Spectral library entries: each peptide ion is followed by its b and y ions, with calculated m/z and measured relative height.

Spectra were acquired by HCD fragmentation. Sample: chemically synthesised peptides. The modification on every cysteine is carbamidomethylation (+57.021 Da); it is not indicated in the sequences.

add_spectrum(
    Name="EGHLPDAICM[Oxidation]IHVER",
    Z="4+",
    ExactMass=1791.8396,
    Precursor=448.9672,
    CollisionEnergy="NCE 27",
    msms=[(175.119, 4.6, "y1"), (187.071, 0.3, "b2"), (267.637, 0.2, "b5^2"), (270.648, 2.6, "y4^2"), (304.162, 5.2, "y2"), (320.818, 4.5, "y7^3"), (324.130, 7.2, "b3"), (327.190, 2.4, "y5^2"), (358.513, 6.2, "y8^3"), (360.669, 1.4, "b7^2"), (382.192, 0.7, "y9^3"), (400.708, 6.1, "y6^2"), (403.230, 9.2, "y3"), (417.211, 0.3, "b8^2"), (437.214, 7.4, "b4"), (452.885, 2.8, "y11^3"), (480.723, 100.0, "y7^2"), (537.265, 20.8, "y8^2"), (540.289, 17.4, "y4"), (555.273, 0.9, "y14^3"), (572.784, 7.6, "y9^2"), (630.297, 2.7, "y10^2"), (649.294, 3.1, "b6"), (653.373, 11.2, "y5"), (678.824, 1.5, "y11^2"), (720.331, 15.8, "b7"), (800.408, 2.7, "y6"), (833.415, 0.5, "b8"), (960.439, 2.2, "y7"), (1073.523, 0.2, "y8")]
)

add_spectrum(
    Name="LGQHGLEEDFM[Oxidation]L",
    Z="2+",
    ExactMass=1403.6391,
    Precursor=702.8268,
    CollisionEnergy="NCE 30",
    msms=[(132.102, 7.8, "y1"), (171.113, 3.6, "b2"), (279.137, 97.0, "y2"), (299.171, 4.7, "b3"), (368.193, 2.8, "b7^2"), (426.206, 13.3, "y3"), (432.714, 4.8, "b8^2"), (436.230, 21.1, "b4"), (490.228, 90.4, "b9^2"), (493.252, 16.3, "b5"), (563.762, 37.5, "b10^2"), (606.336, 27.5, "b6"), (637.280, 14.1, "b11^2"), (646.285, 1.0, "y11^2"), (735.378, 30.7, "b7"), (864.421, 22.8, "b8"), (912.402, 0.8, "y7"), (979.448, 100.0, "b9"), (1106.482, 0.9, "y9"), (1126.516, 82.8, "b10"), (1273.552, 8.1, "b11"), (1291.562, 1.0, "y11")]
)

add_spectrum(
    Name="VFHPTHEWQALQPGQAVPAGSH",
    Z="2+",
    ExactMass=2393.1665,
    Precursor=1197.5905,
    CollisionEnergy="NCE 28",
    msms=[(156.077, 7.4, "y1"), (243.109, 2.7, "y2"), (300.130, 6.5, "y3"), (371.167, 2.1, "y4"), (384.203, 12.9, "b3"), (468.220, 100.0, "y5"), (567.289, 8.4, "y6"), (581.304, 0.9, "y12^2"), (582.303, 1.8, "b5"), (638.326, 3.9, "y7"), (673.836, 0.9, "b11^2"), (719.362, 3.1, "b6"), (737.865, 2.4, "b12^2"), (766.384, 1.4, "y8"), (823.406, 2.9, "y9"), (848.405, 6.3, "b7"), (878.931, 1.2, "b15^2"), (914.450, 4.9, "b16^2"), (920.458, 38.4, "y10"), (963.984, 4.1, "b17^2"), (1005.993, 8.6, "y19^2"), (1034.484, 4.1, "b8"), (1048.029, 1.1, "b19^2"), (1048.517, 2.8, "y11"), (1074.522, 6.5, "y20^2"), (1120.056, 1.5, "b21^2"), (1148.056, 1.1, "y21^2"), (1161.601, 2.2, "y12"), (1162.543, 7.0, "b9"), (1232.638, 4.1, "y13"), (1233.580, 5.4, "b10"), (1346.664, 10.2, "b11"), (1474.723, 26.1, "b12"), (1546.776, 1.9, "y15"), (1675.819, 0.8, "y16"), (1827.893, 2.9, "b16"), (1926.961, 10.8, "b17")]
)

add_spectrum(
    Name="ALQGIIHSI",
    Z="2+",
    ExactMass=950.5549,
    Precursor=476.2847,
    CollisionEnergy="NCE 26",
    msms=[(132.102, 4.5, "y1"), (185.128, 50.6, "b2"), (219.134, 6.7, "y2"), (291.684, 4.3, "y5^2"), (313.187, 13.6, "b3"), (356.193, 36.3, "y3"), (370.208, 8.8, "b4"), (384.224, 33.2, "y7^2"), (440.766, 8.1, "y8^2"), (469.277, 30.9, "y4"), (582.361, 6.1, "y5"), (639.382, 100.0, "y6"), (767.441, 55.9, "y7")]
)

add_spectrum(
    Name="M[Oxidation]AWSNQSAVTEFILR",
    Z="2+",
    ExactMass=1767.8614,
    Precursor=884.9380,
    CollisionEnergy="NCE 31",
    msms=[(175.119, 29.6, "y1"), (219.080, 33.7, "b2"), (288.203, 15.8, "y2"), (401.287, 6.1, "y3"), (405.159, 71.0, "b3"), (492.191, 9.6, "b4"), (548.355, 23.5, "y4"), (606.234, 4.8, "b5"), (677.398, 13.2, "y5"), (734.293, 5.0, "b6"), (778.446, 55.0, "y6"), (877.514, 42.6, "y7"), (948.551, 39.3, "y8"), (1035.583, 84.0, "y9"), (1163.642, 38.2, "y10"), (1277.685, 79.6, "y11"), (1364.717, 100.0, "y12"), (1550.796, 22.5, "y13")]
)

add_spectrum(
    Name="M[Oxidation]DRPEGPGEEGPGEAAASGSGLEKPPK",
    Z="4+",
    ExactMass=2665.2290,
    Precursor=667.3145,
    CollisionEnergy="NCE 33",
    msms=[(147.113, 20.1, "y1"), (171.113, 6.6, "y3^2"), (244.166, 24.7, "y2"), (263.070, 5.9, "b2"), (323.137, 12.0, "b5^2"), (341.218, 100.0, "y3"), (351.647, 9.4, "b6^2"), (384.734, 5.9, "y7^2"), (400.174, 8.7, "b7^2"), (419.171, 28.4, "b3"), (428.250, 6.4, "y8^2"), (428.685, 11.6, "b8^2"), (456.761, 4.8, "y9^2"), (469.313, 15.0, "y4"), (493.206, 19.4, "b9^2"), (499.263, 36.2, "y16^3"), (500.277, 12.1, "y10^2"), (518.270, 8.0, "y17^3"), (535.796, 12.8, "y11^2"), (557.727, 8.9, "b10^2"), (571.314, 18.0, "y12^2"), (586.238, 6.9, "b11^2"), (598.356, 13.3, "y5"), (606.833, 24.2, "y13^2"), (623.306, 8.8, "y20^3"), (645.266, 31.5, "b5"), (655.657, 9.4, "y21^3"), (671.354, 9.4, "y14^2"), (699.865, 23.0, "y15^2"), (702.288, 71.5, "b6"), (748.391, 64.1, "y16^2"), (776.902, 58.1, "y17^2"), (841.423, 19.6, "y18^2"), (856.362, 29.4, "b8"), (912.515, 19.0, "y9"), (985.404, 19.2, "b9"), (999.547, 26.0, "y10"), (1070.584, 14.8, "y11"), (1114.447, 11.2, "b10"), (1141.621, 16.5, "y12"), (1171.468, 15.9, "b11"), (1212.658, 10.7, "y13")]
)

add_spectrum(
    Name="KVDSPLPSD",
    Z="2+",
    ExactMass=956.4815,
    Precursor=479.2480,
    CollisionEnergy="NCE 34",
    msms=[(134.045, 9.3, "y1"), (221.077, 15.3, "y2"), (228.171, 1.8, "b2"), (264.145, 1.1, "b5^2"), (318.130, 100.0, "y3"), (320.687, 0.4, "b6^2"), (343.198, 6.1, "b3"), (369.213, 0.7, "b7^2"), (412.729, 0.3, "b8^2"), (430.230, 10.9, "b4"), (527.282, 9.1, "b5"), (615.298, 0.5, "y6"), (640.366, 62.8, "b6"), (737.419, 0.2, "b7"), (824.451, 1.8, "b8")]
)

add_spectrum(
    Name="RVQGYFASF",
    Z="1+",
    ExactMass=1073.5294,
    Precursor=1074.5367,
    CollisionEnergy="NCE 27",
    msms=[(256.177, 13.4, "b2"), (384.235, 14.4, "b3"), (441.257, 14.0, "b4"), (604.320, 18.4, "b5"), (751.389, 12.6, "b6"), (822.426, 21.7, "b7"), (909.458, 100.0, "b8")]
)

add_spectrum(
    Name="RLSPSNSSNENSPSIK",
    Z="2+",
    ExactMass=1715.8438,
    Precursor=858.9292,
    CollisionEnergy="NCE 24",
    msms=[(147.113, 35.4, "y1"), (260.197, 22.9, "y2"), (270.192, 14.3, "b2"), (357.224, 17.4, "b3"), (444.282, 92.1, "y4"), (531.314, 16.0, "y5"), (637.292, 49.0, "b12^2"), (645.357, 34.3, "y6"), (729.334, 19.0, "b14^2"), (785.876, 14.6, "b15^2"), (1072.502, 36.6, "b10"), (1186.545, 25.3, "b11"), (1273.577, 100.0, "b12"), (1360.634, 11.8, "y13"), (1570.746, 48.4, "b15")]
)

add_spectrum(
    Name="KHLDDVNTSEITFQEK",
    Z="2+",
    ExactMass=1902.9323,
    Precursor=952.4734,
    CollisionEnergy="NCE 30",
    msms=[(147.113, 3.4, "y1"), (266.161, 20.7, "b2"), (276.155, 7.1, "y2"), (379.245, 10.9, "b3"), (404.214, 8.7, "y3"), (494.272, 10.2, "b4"), (551.282, 13.1, "y4"), (570.270, 2.2, "b10^2"), (609.299, 13.3, "b5"), (652.330, 19.7, "y5"), (708.367, 11.7, "b6"), (765.414, 9.5, "y6"), (814.899, 2.4, "b14^2"), (822.410, 2.2, "b7"), (879.421, 10.3, "b15^2"), (888.426, 100.0, "y15^2"), (923.458, 2.7, "b8"), (981.489, 9.0, "y8"), (1082.536, 7.3, "y9"), (1139.533, 5.7, "b10"), (1196.579, 15.3, "y10"), (1252.617, 11.7, "b11"), (1295.648, 11.5, "y11"), (1353.664, 7.3, "b12"), (1410.675, 10.4, "y12"), (1500.733, 11.8, "b13"), (1525.702, 16.9, "y13"), (1628.792, 3.4, "b14"), (1638.786, 20.5, "y14")]
)

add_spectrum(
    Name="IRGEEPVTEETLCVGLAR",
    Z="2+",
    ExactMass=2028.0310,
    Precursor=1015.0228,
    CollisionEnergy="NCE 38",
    msms=[(175.119, 89.5, "y1"), (246.156, 7.3, "y2"), (270.192, 29.9, "b2"), (359.240, 6.8, "y3"), (416.262, 26.1, "y4"), (456.257, 39.7, "b4"), (515.330, 19.6, "y5"), (570.780, 7.0, "b10^2"), (585.299, 100.0, "b5"), (621.304, 8.3, "b11^2"), (675.361, 17.9, "y6"), (781.420, 24.5, "b7"), (788.445, 8.8, "y7"), (882.468, 8.1, "b8"), (889.492, 39.0, "y8"), (1011.511, 20.0, "b9"), (1018.535, 41.7, "y9"), (1140.553, 22.6, "b10"), (1147.578, 19.3, "y10"), (1241.601, 9.6, "b11"), (1248.625, 42.2, "y11"), (1347.694, 8.6, "y12"), (1354.685, 8.6, "b12"), (1444.746, 74.7, "y13"), (1573.789, 9.6, "y14"), (1759.853, 7.2, "y16")]
)

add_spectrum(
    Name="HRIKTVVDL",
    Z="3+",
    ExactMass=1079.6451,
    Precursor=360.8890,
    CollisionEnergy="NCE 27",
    msms=[(132.102, 100.0, "y1"), (247.129, 31.3, "y2"), (268.177, 9.0, "b4^2"), (294.167, 11.6, "b2"), (318.701, 10.2, "b5^2"), (368.235, 84.2, "b6^2"), (417.769, 40.9, "b7^2"), (475.283, 53.5, "b8^2"), (535.346, 9.8, "b4"), (636.394, 8.5, "b5"), (735.462, 10.3, "b6")]
)

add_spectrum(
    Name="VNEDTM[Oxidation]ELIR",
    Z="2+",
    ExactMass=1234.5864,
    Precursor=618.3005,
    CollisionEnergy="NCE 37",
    msms=[(175.119, 100.0, "y1"), (214.119, 85.7, "b2"), (288.203, 54.2, "y2"), (343.161, 9.0, "b3"), (401.287, 45.4, "y3"), (530.330, 51.8, "y4"), (677.365, 25.1, "y5"), (778.413, 42.8, "y6"), (893.440, 55.6, "y7"), (1022.482, 36.4, "y8"), (1136.525, 17.3, "y9")]
)

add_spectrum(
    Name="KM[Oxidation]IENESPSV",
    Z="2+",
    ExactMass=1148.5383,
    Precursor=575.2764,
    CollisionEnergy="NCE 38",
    msms=[(118.086, 10.6, "y1"), (205.118, 31.3, "y2"), (276.138, 9.0, "b2"), (302.171, 100.0, "y3"), (381.179, 2.3, "b6^2"), (389.222, 12.5, "b3"), (424.695, 1.4, "b7^2"), (473.221, 0.9, "b8^2"), (518.264, 11.9, "b4"), (632.307, 16.5, "b5"), (761.350, 18.9, "b6"), (848.382, 20.6, "b7"), (1032.467, 1.3, "b9")]
)